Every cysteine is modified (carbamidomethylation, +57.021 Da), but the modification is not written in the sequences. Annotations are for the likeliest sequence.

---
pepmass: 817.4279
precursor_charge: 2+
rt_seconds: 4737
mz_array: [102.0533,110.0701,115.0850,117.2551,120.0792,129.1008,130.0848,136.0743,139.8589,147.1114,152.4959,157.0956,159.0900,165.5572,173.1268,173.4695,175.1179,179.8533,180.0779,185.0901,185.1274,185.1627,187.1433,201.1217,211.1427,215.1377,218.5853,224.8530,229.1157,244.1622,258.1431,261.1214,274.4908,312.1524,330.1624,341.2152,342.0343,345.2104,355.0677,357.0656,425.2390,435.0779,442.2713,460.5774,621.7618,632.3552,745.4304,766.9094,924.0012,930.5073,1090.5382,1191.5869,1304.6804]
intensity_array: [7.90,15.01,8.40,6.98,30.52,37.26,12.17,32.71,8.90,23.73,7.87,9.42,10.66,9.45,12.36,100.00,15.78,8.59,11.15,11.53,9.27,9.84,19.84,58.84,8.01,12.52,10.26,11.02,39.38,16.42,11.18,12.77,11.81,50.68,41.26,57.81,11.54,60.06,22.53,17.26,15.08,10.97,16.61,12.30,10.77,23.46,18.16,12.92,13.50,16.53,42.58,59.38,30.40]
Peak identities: 147.1114: y1, 345.2104: y3, 632.3552: y6, 745.4304: y7, 930.5073: y9, 1090.5382: y10, 1191.5869: y11, 1304.6804: y12, 229.1157: b2, 330.1624: b3, 129.1008: y1-H2O, 130.0848: y1-NH3, 312.1524: b3-H2O, 425.2390: b4-H2O, 201.1217: a2, 185.1274: internal AL, 187.1433: internal LT-CO, 211.1427: internal LP, 215.1377: internal LT
Proposed sequence: DLTLTCNALSSLPTK (99%)
Modifications: only the fixed ones; Molecular formula: C69H120N18O25S; Theoretical neutral mass: 1632.8393 Da; Error: +1.2 ppm; Explained intensity: 50%; Observed mass: 1632.841 Da; Residues the ladder does not order: D1-L2, N7-A8, S10-L12, P13-T14

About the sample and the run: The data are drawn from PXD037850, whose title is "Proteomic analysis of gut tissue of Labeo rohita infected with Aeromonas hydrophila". The sample is from Labeo rohita. Sample details: material: intestine tissue; treatment: vehicle (PBS injection); time: 48 hours post infection. For digestion, trypsin was used. Data were collected with HCD fragmentation on Orbitrap Fusion.